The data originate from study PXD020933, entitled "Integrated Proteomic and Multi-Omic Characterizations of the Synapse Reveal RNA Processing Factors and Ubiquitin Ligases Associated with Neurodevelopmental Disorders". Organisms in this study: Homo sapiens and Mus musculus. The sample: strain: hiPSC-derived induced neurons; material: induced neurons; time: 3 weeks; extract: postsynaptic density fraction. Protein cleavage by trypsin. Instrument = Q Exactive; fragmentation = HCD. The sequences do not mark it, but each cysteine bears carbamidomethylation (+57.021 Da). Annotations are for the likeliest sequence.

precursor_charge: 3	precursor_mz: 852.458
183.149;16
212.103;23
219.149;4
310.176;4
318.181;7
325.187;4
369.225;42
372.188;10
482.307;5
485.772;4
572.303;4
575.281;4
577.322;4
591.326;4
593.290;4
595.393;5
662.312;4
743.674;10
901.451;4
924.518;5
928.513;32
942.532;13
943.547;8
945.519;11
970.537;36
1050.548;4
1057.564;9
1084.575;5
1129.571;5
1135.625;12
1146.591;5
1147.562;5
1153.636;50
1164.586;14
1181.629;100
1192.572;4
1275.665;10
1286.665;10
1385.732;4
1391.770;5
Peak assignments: 212.103 [int(NP)], 325.187 [int(LNP)], 369.225 [y3], 372.188 [int(SGLN)], 482.307 [y4], 485.772 [y8(2+)], 575.281 [b6-18], 591.326 [y10(2+)], 593.290 [b6], 595.393 [y5], 662.312 [b7-18], 970.537 [y8], 1050.548 [b11], 1084.575 [y9], 1146.591 [b12-18], 1147.562 [b12-17], 1164.586 [b12], 1181.629 [y10], 1391.770 [y12]
Ranked matches:
1) FSTSGLSISGLNPLPNPS[Formyl]YLLPPR (toss-up, 40%)
Precursor neutral mass: 2554.352 Da